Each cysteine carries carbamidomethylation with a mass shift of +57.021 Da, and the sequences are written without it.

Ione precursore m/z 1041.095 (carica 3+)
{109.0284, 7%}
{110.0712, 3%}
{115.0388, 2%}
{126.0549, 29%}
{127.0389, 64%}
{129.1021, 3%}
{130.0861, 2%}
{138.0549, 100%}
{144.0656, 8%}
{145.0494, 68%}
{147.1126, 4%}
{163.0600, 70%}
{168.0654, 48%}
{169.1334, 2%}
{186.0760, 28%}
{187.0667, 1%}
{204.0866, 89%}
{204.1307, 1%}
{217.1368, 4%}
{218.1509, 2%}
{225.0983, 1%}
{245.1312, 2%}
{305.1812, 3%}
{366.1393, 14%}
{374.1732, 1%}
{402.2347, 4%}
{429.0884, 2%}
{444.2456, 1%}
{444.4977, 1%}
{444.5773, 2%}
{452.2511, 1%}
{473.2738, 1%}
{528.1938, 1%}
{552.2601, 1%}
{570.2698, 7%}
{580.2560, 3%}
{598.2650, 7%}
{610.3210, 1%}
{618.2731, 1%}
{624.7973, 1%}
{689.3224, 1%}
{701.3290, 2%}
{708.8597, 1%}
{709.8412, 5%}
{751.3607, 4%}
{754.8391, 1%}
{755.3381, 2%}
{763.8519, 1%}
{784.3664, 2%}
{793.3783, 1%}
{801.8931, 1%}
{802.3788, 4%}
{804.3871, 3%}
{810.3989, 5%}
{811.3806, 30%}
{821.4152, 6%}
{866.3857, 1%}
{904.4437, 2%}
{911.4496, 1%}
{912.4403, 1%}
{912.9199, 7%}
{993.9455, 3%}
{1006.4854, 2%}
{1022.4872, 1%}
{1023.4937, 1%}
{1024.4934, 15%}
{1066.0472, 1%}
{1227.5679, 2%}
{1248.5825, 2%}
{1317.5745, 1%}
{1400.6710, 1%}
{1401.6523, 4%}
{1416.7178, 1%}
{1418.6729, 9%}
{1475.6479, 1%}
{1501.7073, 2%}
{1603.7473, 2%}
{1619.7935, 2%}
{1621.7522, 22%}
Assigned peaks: oxonium HexNAc fragment at 138.0549; oxonium HexNAc at 204.0866; oxonium HexNAc-2H2O at 168.0654; Y1++ at 811.3806; oxonium HexNAc-H2O at 186.0760; Y1 at 1621.7522; oxonium HexHexNAc at 366.1393; Y0 at 1418.6729; oxonium HexNAc fragment at 144.0656; Y2++ at 912.9199; b5 at 598.2650; a5 at 570.2698; y8 at 821.4152; Y0++ at 709.8412; y1 at 147.1126; a2 at 217.1368; y3 at 305.1812; y1-H2O at 129.1021; H immonium at 110.0712; Y3++ at 993.9455; y8-NH3 at 804.3871; b5-H2O at 580.2560; y1-NH3 at 130.0861; y2 at 218.1509; b2 at 245.1312; y6 at 610.3210; oxonium Hex2HexNAc at 528.1938; int(SH) at 225.0983; b8 at 866.3857; y4 at 452.2511; b3 at 374.1732
Rank 1: IMESHPN[+1702.5813]GTFSAK (0.90)
PTMs: an N-glycan of composition HexNAc2Hex8 on N7
Molecular formula: C125H201N19O70S
Matched intensity: 56%
Backbone bonds with an ion: 9 of 12
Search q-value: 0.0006
From protein: Immunoglobulin heavy constant mu (Ighm, P01872)
Location: 274-286
Protein's organism: Mus musculus
Residues whose order the peaks leave open: I1-M2, S4-H5, P6-N7

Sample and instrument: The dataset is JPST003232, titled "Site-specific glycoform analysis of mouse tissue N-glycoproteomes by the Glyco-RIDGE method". Biological source: Mus musculus. Recorded for this sample: material: spleen. enzyme=trypsin. Source instrument: LTQ Orbitrap Velos.